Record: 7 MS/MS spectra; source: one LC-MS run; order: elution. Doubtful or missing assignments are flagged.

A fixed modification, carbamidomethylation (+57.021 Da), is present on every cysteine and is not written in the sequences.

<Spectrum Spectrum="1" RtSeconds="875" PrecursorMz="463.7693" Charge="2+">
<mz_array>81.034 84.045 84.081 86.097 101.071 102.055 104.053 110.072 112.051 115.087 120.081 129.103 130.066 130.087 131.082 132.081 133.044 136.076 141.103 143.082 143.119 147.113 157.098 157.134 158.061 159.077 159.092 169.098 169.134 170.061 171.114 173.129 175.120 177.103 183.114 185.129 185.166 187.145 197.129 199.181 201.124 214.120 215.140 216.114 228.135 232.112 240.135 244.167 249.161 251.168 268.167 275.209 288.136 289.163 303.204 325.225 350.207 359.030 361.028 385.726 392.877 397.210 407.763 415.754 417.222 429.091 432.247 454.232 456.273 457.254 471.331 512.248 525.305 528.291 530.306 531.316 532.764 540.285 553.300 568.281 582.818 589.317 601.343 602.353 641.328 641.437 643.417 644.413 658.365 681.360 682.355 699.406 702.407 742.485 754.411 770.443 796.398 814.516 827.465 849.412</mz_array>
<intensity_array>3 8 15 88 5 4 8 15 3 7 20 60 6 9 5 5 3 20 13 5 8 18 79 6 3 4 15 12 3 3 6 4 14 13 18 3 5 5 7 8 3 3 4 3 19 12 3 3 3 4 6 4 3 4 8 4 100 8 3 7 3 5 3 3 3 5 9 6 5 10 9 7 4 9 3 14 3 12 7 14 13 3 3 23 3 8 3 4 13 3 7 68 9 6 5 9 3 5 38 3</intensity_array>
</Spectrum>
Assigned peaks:
- 84.045: imm(E-18)
- 84.081: imm(K-17)
- 102.055: imm(E)
- 129.103: a2
- 130.087: y1-17
- 141.103: internal AP-28
- 143.119: internal AV-28
- 147.113: y1
- 157.098: b2
- 169.098: internal AP
- 171.114: internal AV
- 228.135: b3
- 240.135: internal APA
- 268.167: internal PAV
- 303.204: y3
- 350.207: y7^2
- 385.726: y8^2
- 397.210: internal PAVE
- 432.247: y4
- 454.232: internal PAVEG
- 531.316: y5
- 553.300: internal PAVEGV
- 602.353: y6
- 681.360: b8
- 699.406: y7
- 770.443: y8
- 827.465: y9
ID: VGAPAVEGVK
Reliability: confident, 99%
Alternative assignments: none close
Modified residues: none
Matched intensity: 51%
Neutral mass: 925.524 Da
Stretches of unproven order: none

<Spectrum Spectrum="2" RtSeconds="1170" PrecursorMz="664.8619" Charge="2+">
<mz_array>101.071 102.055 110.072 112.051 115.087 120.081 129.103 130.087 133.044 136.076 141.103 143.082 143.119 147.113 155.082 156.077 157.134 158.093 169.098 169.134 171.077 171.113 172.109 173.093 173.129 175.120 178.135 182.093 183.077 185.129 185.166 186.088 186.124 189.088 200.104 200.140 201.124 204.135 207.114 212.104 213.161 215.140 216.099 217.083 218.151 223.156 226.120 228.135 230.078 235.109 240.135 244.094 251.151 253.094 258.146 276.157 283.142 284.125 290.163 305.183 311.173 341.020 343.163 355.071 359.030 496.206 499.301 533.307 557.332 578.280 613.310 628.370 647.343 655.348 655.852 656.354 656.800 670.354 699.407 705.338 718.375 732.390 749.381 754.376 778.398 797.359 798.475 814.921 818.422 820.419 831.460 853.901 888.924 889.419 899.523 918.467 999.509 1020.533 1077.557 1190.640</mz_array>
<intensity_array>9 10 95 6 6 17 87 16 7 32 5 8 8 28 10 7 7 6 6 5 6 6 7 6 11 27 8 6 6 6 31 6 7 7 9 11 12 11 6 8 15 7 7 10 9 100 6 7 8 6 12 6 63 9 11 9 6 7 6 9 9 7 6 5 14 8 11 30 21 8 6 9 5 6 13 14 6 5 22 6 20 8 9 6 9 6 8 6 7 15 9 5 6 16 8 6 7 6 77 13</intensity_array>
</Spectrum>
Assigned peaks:
- 101.071: a1
- 102.055: imm(E)
- 129.103: y1-18
- 130.087: y1-17
- 147.113: y1
- 172.109: a2
- 182.093: b2-18
- 183.077: b2-17
- 200.104: b2
- 258.146: y2-18
- 276.157: y2
- 647.343: y5
- 656.354: p-17^2
- 718.375: y6
- 831.460: y7
- 999.509: y9-17
ID: QAIGQIADQKEK
Reliability: probable, 90%
Alternative assignments: AAAGNIIPSSTGAAK, unlikely, 5%
Another sequence also explains some of the peaks.
Modified residues: none
Matched intensity: 19%
Neutral mass: 1327.709 Da
Stretches of unproven order: Q1-A2, I3-Q5, D8-K10

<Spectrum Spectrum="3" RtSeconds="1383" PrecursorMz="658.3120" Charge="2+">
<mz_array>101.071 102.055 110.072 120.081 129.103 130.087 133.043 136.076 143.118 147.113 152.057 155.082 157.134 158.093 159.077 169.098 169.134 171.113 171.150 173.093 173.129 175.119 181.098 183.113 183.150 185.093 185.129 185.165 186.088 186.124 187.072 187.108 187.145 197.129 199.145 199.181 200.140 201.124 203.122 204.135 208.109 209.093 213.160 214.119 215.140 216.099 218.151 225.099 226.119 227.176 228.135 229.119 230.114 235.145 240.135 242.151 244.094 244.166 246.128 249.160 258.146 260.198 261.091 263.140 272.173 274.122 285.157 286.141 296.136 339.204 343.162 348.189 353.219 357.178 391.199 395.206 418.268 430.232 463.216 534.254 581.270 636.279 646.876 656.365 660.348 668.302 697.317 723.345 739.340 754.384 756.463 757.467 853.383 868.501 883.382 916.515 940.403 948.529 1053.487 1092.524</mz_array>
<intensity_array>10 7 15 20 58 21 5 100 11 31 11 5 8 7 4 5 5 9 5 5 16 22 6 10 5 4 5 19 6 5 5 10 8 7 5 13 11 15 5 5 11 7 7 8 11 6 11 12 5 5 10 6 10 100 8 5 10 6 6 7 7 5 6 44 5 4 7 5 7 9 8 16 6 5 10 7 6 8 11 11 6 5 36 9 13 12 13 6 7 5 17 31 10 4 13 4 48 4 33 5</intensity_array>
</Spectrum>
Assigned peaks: nothing assigned
ID: no peptide assigned
Neutral mass: 1314.609 Da

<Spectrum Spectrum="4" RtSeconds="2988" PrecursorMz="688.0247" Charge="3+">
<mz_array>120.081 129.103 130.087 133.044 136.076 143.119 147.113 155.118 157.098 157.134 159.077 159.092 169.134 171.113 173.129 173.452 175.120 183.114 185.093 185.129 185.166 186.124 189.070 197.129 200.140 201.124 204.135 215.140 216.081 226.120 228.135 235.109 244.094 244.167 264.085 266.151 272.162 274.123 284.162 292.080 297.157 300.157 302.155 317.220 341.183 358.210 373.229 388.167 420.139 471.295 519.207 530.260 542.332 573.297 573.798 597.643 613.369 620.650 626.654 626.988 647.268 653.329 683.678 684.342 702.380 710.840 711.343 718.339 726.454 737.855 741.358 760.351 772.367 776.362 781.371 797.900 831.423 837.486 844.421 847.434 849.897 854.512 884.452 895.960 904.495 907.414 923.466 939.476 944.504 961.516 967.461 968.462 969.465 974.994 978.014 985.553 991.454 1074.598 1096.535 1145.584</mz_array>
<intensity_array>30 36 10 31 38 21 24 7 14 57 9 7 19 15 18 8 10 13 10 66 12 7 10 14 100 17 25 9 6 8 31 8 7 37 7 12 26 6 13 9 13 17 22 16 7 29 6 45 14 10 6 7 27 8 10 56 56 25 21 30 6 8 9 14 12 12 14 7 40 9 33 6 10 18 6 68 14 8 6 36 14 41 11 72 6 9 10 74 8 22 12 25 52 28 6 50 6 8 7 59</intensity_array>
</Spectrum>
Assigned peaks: nothing assigned
ID: no confident match
Neutral mass: 2061.052 Da
A peptide near this m/z would explain some peaks: NLCMQIAALNPK, 2+, precursor 686.86. Ions: y1 147.113, b2 228.135, y2 244.167, y3 358.210, b3 388.167, y4 471.295, b4 519.207, y5 542.332, y6 613.369, b5 647.268, y7 726.454, b6 760.351, y8 854.512, y9 985.553, y10 1145.584

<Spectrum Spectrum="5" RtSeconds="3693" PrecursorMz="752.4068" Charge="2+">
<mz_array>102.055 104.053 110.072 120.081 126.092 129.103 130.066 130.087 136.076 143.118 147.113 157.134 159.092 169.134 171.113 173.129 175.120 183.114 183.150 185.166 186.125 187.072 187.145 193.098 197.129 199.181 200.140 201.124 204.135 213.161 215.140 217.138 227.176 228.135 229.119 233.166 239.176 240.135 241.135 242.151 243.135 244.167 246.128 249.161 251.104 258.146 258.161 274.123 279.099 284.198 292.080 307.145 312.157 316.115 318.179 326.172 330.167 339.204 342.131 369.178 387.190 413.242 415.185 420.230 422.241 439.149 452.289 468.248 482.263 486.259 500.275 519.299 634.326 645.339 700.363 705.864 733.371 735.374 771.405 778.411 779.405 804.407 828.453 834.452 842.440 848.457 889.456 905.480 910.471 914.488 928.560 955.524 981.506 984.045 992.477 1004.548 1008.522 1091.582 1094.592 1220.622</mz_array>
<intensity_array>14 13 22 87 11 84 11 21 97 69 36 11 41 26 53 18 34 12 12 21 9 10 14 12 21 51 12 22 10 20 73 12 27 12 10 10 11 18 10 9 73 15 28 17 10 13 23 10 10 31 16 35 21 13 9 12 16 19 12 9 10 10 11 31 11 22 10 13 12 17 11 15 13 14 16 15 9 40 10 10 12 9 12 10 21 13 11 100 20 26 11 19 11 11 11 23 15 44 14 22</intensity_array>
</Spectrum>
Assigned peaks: nothing assigned
ID: unassigned
Neutral mass: 1502.799 Da

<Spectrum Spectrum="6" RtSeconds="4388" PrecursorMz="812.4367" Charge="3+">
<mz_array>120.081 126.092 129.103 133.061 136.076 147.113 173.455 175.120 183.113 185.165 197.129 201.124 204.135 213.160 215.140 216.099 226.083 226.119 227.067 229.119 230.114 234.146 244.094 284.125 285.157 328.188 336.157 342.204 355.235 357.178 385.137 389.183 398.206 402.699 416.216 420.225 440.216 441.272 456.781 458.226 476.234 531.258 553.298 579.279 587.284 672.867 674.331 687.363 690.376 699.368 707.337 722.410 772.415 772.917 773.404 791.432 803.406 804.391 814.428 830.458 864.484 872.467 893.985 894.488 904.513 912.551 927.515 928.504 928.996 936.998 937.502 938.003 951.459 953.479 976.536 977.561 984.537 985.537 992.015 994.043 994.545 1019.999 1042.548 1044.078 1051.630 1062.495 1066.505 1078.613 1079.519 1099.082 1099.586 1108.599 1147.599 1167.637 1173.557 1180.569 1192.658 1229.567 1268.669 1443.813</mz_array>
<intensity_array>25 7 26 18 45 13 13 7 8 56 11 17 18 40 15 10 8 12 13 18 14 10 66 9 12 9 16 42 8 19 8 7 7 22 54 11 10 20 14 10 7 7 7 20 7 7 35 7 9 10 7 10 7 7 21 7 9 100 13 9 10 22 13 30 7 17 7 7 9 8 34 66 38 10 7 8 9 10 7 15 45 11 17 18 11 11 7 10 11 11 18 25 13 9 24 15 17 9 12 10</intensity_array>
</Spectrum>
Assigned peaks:
- 175.120: y1
- 185.165: a2
- 213.160: b2
- 355.235: b4
- 674.331: y5
- 773.404: y6
- 872.467: y7
- 1167.637: b11
- 1268.669: y11
ID: IVAALLENNQTPEGIVVPECLR
Reliability: probable, 85%
Alternative assignments: none close
Modified residues: only the fixed ones
Matched intensity: 12%
Neutral mass: 2434.288 Da
Stretches of unproven order: I1-V2, L5-T11, P12-I15, P18-L21

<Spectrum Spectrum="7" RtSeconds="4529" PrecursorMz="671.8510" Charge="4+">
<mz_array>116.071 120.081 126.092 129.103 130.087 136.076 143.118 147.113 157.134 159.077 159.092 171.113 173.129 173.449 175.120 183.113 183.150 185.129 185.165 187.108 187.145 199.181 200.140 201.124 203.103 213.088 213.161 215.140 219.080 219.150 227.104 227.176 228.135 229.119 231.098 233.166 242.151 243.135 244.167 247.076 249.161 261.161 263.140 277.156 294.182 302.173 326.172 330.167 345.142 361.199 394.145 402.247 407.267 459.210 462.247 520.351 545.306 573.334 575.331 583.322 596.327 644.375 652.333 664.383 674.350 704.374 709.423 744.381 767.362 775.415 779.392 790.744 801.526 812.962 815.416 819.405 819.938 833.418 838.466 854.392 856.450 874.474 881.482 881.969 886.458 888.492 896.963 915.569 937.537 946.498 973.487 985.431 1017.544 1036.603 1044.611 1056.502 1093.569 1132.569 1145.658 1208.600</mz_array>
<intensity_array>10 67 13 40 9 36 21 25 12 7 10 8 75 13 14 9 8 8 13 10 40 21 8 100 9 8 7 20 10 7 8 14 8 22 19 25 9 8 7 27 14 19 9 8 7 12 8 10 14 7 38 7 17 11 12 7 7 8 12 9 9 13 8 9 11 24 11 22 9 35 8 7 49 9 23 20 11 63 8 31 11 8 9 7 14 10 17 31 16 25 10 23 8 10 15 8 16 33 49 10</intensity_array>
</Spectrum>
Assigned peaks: nothing assigned
ID: no reliable match
Neutral mass: 2683.375 Da

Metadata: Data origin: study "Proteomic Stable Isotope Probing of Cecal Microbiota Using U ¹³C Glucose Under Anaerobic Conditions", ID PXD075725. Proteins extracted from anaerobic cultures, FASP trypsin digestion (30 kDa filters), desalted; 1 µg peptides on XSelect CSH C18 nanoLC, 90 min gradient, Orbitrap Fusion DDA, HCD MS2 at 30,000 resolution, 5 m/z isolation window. Recorded for this sample: organism: mouse cecal microbiota; treatment: 100% U-13C glucose labelling; medium: deoxygenated M9 medium with 0.3 g/L sodium thioglycolate; setting: anaerobic incubation. The sample was digested using trypsin. Fragmentation: HCD; instrument: Orbitrap Fusion Lumos.